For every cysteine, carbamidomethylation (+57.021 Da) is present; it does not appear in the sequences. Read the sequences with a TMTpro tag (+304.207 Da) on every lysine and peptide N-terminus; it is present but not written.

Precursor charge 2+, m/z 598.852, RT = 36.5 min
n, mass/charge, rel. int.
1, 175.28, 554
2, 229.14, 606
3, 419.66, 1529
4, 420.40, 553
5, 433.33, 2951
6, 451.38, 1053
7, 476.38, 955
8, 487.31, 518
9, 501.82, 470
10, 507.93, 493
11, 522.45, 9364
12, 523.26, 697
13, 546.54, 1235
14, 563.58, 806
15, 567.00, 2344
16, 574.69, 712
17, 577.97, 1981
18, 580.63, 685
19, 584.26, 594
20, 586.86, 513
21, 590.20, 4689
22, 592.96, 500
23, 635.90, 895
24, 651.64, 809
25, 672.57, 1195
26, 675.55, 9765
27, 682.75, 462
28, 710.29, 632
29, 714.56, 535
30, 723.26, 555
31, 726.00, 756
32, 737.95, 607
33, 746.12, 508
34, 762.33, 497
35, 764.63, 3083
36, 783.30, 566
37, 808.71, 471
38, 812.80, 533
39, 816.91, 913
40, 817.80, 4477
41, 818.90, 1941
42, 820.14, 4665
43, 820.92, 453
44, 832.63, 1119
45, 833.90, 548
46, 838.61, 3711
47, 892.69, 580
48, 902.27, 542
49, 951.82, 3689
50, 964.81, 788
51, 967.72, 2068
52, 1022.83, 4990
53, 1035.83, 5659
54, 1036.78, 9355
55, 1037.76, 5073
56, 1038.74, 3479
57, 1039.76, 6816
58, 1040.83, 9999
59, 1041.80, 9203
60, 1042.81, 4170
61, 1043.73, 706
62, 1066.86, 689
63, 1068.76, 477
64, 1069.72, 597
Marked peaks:
mz,ion
175.28,y_1
433.33,b_1
522.45,y_4
523.26,y_4 13C
546.54,b_2
590.20,precursor-H2O 2+
651.64,y_5
675.55,b_3
764.63,y_6
838.61,b_4
951.82,b_5
1022.83,b_6
Putative peptide: QLEYLAR
Estimated probability: 0.99
Could also be: none
Residues the ladder does not order: none

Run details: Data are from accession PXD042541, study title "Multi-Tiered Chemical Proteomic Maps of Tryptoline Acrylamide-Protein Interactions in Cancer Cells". Species of origin: Homo sapiens. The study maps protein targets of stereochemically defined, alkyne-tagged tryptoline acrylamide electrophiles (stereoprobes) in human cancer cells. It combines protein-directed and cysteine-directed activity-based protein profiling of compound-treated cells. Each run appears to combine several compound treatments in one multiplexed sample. Sample conditions: strain: Ramos; material: cells. Enzyme used for proteolysis: trypsin. Method used for fragmentation: CID. MS2 resolution: low (0.5 m/z tolerance).